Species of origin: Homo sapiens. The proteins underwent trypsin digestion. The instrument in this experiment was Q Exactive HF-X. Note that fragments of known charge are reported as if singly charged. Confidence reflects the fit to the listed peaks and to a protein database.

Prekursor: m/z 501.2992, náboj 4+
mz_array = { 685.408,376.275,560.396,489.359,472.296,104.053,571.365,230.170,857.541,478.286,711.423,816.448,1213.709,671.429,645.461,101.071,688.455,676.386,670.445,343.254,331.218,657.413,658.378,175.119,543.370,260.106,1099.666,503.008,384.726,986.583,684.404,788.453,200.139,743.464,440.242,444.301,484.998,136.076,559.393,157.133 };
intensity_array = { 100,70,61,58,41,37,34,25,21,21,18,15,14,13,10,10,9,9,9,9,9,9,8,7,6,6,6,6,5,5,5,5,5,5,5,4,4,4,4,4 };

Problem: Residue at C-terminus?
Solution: Arginine, symbol R.

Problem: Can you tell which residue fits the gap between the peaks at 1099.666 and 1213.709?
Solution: With a residue mass of 114.043, asparagine (N) matches the gap of 114.043.

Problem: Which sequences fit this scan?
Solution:
- [TMT6plex]-TFPTINIEPDIK[TMT6plex]R (prob. 99%)

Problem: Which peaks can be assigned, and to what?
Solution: [(175.119, "y1"), (645.461, "y3"), (857.541, "y5"), (986.583, "y6"), (1099.666, "y7"), (1213.709, "y8"), (331.218, "b1"), (478.286, "b2"), (676.386, "b4"), (743.464, "y4-NH3"), (658.378, "b4-H2O"), (230.170, "cleaved tag")]

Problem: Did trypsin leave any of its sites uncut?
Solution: 1: after K12.

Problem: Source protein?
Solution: Glutathione peroxidase 2 (GPX2, P18283), residues 172 to 184.

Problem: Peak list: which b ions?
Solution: b1, b2 and b4.